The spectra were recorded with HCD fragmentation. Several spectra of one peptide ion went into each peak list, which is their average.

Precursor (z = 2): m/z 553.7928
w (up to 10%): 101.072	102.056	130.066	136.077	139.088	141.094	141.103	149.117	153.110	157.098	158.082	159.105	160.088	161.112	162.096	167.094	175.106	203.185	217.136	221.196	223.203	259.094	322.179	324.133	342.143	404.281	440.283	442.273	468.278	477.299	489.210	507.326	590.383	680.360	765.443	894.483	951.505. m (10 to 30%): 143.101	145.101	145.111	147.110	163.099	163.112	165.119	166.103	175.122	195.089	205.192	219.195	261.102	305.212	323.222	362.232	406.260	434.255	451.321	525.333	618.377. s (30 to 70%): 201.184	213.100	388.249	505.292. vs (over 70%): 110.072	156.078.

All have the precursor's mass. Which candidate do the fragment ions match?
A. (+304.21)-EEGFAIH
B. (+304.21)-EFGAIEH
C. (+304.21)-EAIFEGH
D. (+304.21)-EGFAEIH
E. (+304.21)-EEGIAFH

Option C: (+304.21)-EAIFEGH. Count of matched b and y ions: 3 for A, 3 for B, 10 for C, 3 for D and 3 for E.

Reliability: 0.99
Ion assignments: y_1 (156.078), y_2 (213.100), y_3 (342.143), y_4 (489.210), b_1 (434.255), b_2 (505.292), b_3 (618.377), b_4 (765.443), b_5 (894.483), b_6 (951.505), y_2-18 (195.089), y_3-18 (324.133), a_1 (406.260), a_2 (477.299), a_3 (590.383), immonium E (102.056), immonium H (110.072), cleaved tag (305.212)